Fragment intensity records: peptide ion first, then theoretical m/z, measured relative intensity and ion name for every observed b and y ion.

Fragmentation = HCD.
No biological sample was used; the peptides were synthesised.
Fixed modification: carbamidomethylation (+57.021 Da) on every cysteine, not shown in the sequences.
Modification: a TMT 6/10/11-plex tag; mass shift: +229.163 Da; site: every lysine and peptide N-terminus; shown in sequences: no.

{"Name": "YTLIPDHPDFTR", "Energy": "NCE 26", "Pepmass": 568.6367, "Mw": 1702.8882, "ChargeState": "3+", "peak_list": [[175.119,40,"y1"],[318.161,130,"y5^2+"],[386.690,340,"y6^2+"],[393.234,30,"b1"],[423.235,120,"y3"],[444.204,20,"y7^2+"],[492.730,689,"y8^2+"],[494.281,90,"b2"],[535.298,360,"b7^2+"],[538.262,60,"y4"],[549.272,40,"y9^2+"],[607.365,629,"b3"],[635.315,999,"y5"],[641.337,80,"b9^2+"],[714.872,10,"b10^2+"],[720.449,749,"b4"],[765.396,20,"b11^2+"],[772.374,140,"y6"],[887.401,70,"y7"],[932.529,400,"b6"],[984.453,340,"y8"],[1069.588,30,"b7"]]}

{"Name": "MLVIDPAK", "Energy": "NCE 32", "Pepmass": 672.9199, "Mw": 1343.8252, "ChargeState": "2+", "peak_list": [[361.211,170,"b1"],[376.276,110,"y1"],[447.313,20,"y2"],[474.295,200,"b2"],[544.366,999,"y3"],[573.363,240,"b3"],[659.393,130,"y4"],[686.447,110,"b4"],[772.477,120,"y5"],[801.474,629,"b5"],[871.545,80,"y6"],[969.564,20,"b7"],[984.629,70,"y7"]]}

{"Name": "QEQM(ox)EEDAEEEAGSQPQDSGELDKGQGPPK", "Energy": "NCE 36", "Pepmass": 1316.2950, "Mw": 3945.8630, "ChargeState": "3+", "peak_list": [[358.229,140,"b1"],[376.276,150,"y1"],[473.328,150,"y2"],[487.271,190,"b2"],[570.381,370,"y3"],[585.374,629,"y7^2+"],[615.330,200,"b3"],[627.403,400,"y4"],[642.887,100,"y8^2+"],[699.429,70,"y9^2+"],[763.951,50,"y10^2+"],[792.461,120,"y11^2+"],[812.483,180,"y6"],[835.978,859,"y12^2+"],[891.408,60,"b5"],[893.491,130,"y13^2+"],[957.520,50,"y14^2+"],[1006.047,999,"y15^2+"],[1020.451,110,"b6"],[1113.592,70,"y17^2+"],[1135.478,180,"b7"],[1142.103,170,"y18^2+"],[1169.741,130,"y7"],[1177.621,130,"y19^2+"],[1206.515,120,"b8"],[1306.664,70,"y21^2+"],[1406.704,110,"y23^2+"],[1583.916,60,"y11"],[1670.948,70,"y12"]]}

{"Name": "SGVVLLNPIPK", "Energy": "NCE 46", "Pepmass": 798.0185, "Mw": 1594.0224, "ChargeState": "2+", "peak_list": [[317.202,160,"b1"],[374.224,400,"b2"],[376.276,210,"y1"],[473.292,629,"b3"],[473.328,669,"y2"],[572.361,999,"b4"],[586.413,20,"y3"],[683.465,40,"y4"],[685.445,649,"b5"],[798.529,210,"b6"],[912.572,180,"b7"]]}

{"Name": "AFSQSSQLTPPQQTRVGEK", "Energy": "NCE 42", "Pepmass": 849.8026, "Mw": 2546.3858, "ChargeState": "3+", "peak_list": [[301.207,999,"b1"],[376.276,340,"y1"],[409.258,20,"y5^2+"],[448.276,519,"b2"],[459.782,30,"y6^2+"],[505.318,60,"y2"],[523.811,20,"y7^2+"],[535.308,360,"b3"],[562.340,290,"y3"],[587.841,20,"y8^2+"],[636.367,180,"y9^2+"],[661.408,190,"y4"],[663.366,400,"b4"],[684.893,460,"y10^2+"],[735.417,60,"y11^2+"],[750.398,260,"b5"],[791.959,20,"y12^2+"],[817.509,30,"y5"],[837.430,220,"b6"],[855.989,10,"y13^2+"],[918.557,30,"y6"],[943.021,20,"y15^2+"],[965.489,310,"b7"],[993.534,60,"b16^2+"],[1046.616,20,"y7"],[1050.566,50,"y17^2+"],[1078.573,120,"b8"],[1174.674,30,"y8"],[1179.621,70,"b9"],[1271.727,120,"y9"],[1368.780,320,"y10"],[1469.827,40,"y11"],[1582.911,20,"y12"]]}

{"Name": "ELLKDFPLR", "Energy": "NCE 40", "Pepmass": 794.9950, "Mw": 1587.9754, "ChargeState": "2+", "peak_list": [[175.119,360,"y1"],[288.203,20,"y2"],[359.213,240,"b1"],[385.256,140,"y3"],[471.823,20,"b4^2+"],[472.297,190,"b2"],[529.337,280,"b5^2+"],[532.324,999,"y4"],[585.381,110,"b3"],[602.871,60,"b6^2+"],[615.892,30,"y8^2+"],[647.351,40,"y5"],[651.397,30,"b7^2+"],[707.939,40,"b8^2+"],[942.639,60,"b4"],[1004.609,30,"y6"],[1057.666,340,"b5"],[1117.693,40,"y7"],[1204.734,30,"b6"],[1230.777,70,"y8"],[1301.787,10,"b7"]]}

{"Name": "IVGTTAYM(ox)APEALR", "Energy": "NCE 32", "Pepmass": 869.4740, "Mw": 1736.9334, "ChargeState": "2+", "peak_list": [[175.119,340,"y1"],[288.203,40,"y2"],[343.254,999,"b1"],[359.240,260,"y3"],[442.323,509,"b2"],[499.344,160,"b3"],[585.336,160,"y5"],[600.392,180,"b4"],[656.373,140,"y6"],[698.350,10,"y13^2+"],[701.440,150,"b5"],[772.477,280,"b6"],[803.408,40,"y7"],[935.540,200,"b7"],[966.471,40,"y8"],[1037.508,40,"y9"],[1082.575,90,"b8"],[1138.556,40,"y10"],[1153.612,100,"b9"],[1239.604,20,"y11"],[1296.625,150,"y12"],[1379.708,30,"b11"],[1395.694,180,"y13"],[1450.745,20,"b12"],[1563.829,30,"b13"]]}

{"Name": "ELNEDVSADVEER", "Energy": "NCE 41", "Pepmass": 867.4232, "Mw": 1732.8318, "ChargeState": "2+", "peak_list": [[175.119,939,"y1"],[304.162,859,"y2"],[359.213,909,"b1"],[433.204,90,"y3"],[472.297,300,"b2"],[532.273,949,"y4"],[586.340,280,"b3"],[647.299,80,"y5"],[715.382,210,"b4"],[718.337,70,"y6"],[805.369,100,"y7"],[830.409,999,"b5"],[904.437,450,"y8"],[929.478,160,"b6"],[1016.510,70,"b7"],[1019.464,100,"y9"],[1087.547,40,"b8"],[1148.507,40,"y10"],[1202.574,220,"b9"],[1262.550,60,"y11"],[1375.634,90,"y12"]]}